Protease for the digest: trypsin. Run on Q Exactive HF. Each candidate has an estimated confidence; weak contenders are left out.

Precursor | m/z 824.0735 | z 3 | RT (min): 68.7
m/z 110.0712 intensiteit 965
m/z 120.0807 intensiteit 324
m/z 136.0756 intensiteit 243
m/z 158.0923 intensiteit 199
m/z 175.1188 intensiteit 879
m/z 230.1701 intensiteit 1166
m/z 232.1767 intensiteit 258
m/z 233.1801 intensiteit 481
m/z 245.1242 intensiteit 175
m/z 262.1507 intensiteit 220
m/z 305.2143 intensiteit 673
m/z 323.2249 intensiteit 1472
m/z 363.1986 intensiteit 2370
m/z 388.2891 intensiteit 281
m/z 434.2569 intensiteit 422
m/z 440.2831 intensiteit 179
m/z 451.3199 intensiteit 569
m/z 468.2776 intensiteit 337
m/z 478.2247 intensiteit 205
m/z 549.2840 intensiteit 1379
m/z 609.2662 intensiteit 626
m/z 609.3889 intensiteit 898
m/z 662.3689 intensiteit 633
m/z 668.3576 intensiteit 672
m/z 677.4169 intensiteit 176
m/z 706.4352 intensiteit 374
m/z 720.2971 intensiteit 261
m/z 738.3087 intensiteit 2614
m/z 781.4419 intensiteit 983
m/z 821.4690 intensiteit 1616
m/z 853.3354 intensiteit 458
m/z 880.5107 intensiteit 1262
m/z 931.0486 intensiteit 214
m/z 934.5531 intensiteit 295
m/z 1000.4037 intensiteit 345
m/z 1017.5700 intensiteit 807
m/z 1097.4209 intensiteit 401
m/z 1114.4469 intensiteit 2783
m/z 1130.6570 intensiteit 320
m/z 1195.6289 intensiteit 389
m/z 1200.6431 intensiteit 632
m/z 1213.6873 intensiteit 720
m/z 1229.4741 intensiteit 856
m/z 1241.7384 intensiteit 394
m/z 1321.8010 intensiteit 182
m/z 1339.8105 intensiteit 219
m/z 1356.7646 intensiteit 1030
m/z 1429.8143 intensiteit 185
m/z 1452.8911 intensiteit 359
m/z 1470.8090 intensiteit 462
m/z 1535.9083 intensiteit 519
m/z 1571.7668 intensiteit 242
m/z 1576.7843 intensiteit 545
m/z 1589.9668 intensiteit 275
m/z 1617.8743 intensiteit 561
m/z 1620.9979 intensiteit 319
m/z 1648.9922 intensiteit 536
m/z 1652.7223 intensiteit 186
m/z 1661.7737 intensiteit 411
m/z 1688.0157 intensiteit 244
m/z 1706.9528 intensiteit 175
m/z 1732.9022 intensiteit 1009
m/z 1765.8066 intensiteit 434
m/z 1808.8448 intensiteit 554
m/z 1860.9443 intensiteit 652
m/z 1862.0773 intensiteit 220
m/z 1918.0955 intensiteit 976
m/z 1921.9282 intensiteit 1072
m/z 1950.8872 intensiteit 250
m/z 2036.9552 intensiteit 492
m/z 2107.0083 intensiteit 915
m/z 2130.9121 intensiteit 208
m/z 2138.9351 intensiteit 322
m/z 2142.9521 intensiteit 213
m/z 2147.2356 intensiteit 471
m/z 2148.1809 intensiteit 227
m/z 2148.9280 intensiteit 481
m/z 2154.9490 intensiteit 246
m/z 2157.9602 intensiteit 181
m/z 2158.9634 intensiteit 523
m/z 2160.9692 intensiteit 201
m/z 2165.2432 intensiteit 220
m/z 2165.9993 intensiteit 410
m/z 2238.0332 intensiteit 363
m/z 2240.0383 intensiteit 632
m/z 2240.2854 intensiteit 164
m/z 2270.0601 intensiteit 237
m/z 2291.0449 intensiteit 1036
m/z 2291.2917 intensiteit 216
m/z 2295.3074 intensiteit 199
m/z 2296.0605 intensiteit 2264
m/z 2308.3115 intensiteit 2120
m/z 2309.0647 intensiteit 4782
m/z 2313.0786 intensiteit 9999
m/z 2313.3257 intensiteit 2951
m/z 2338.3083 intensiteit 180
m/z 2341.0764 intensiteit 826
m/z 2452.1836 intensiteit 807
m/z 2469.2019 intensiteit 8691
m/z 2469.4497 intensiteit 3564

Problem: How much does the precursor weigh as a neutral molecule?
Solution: Take the m/z, subtract 1.00728, multiply what remains by 3, and you get 2469.199 Da.

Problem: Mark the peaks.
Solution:
ion	m/z
y(1) +R	175.1188
y(2) +S	262.1507
y(3) +T	363.1986
y(4) +D	478.2247
y(5) +M	609.2662
y(6) +E	738.3087
y(7) +D	853.3354
y(8) +F	1000.4037
y(9) +N	1114.4469
y(10) +D	1229.4741
y(11) +K(tmtpro)	1661.7737
y(12) +F	1808.8448
y(13) +I	1921.9282
y(14) +D	2036.9552
b(1) +(tmtpro)-E	434.2569
b(2) +D	549.2840
b(3) +I	662.3689
b(5) +FK(tmtpro)	1241.7384
b(6) +D	1356.7646
b(7) +N	1470.8090
b(8) +F	1617.8743
b(9) +D	1732.9022
y(1)-NH3	158.0923
y(2)-NH3	245.1242
y(6)-H2O	720.2971
y(9)-NH3	1097.4209
imm(F)	120.0807
intact tag	305.2143

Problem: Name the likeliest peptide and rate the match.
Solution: (tmtpro)-EDIFK(tmtpro)DNFDEMDTSR
Confidence in the match: 0.99

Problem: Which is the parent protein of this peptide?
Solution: Tubulin gamma-1 chain (Tubg1, P83888), residues 411 to 425.

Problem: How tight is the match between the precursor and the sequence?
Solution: The calculated m/z equals 824.0732; accordingly, the error equals +0.3 ppm.